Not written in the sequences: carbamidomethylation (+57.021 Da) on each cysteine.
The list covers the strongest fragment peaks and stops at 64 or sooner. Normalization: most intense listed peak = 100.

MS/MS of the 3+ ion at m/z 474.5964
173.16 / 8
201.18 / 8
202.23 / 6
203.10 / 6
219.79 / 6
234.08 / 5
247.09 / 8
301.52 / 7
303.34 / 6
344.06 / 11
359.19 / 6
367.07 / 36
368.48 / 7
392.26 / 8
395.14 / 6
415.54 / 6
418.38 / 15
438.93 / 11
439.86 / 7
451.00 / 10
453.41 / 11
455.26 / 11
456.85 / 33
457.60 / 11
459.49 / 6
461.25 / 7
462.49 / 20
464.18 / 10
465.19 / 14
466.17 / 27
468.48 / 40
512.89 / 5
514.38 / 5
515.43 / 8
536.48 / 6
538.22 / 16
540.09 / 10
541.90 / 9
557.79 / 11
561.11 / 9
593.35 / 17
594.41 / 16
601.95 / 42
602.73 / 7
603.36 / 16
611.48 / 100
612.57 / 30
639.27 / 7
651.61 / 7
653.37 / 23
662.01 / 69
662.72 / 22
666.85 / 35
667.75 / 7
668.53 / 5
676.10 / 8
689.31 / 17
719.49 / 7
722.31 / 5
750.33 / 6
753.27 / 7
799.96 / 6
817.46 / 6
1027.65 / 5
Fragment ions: 173.16 a2, 201.18 b2, 234.08 y2, 303.34 b6++, 367.07 b7++, 395.14 b4, 456.85 y8-H2O++, 461.25 y4, 464.18 a5, 466.17 y8++, 468.48 parent-H2O+++, 514.38 y9++, 538.22 b10++, 611.48 y11++, 662.01 y12++, 689.31 y6, 817.46 y7, 1027.65 y9
Best hit: VTGHPLQEVNLSK 99%
Precursor mass error: -0.0 ppm
Cleavages seen: 9 of 12
From protein: ERBB-3 BINDING PROTEIN 1 (KP509_06G082300, A0A8T2UPR5)
Residues: 332-344
Stretches of unproven order: G3-H4, E8-V9, S12-K13

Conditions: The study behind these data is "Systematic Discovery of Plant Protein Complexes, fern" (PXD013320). Sample source (organism): Ceratopteris richardii. Recorded for this sample: run type: fraction series; material: frond extract; extract: native extract, size exclusion chromatography. Peptides were produced with trypsin as the protease. Recorded on Orbitrap Fusion. Fragment masses are of low resolution, good to about 0.5 m/z.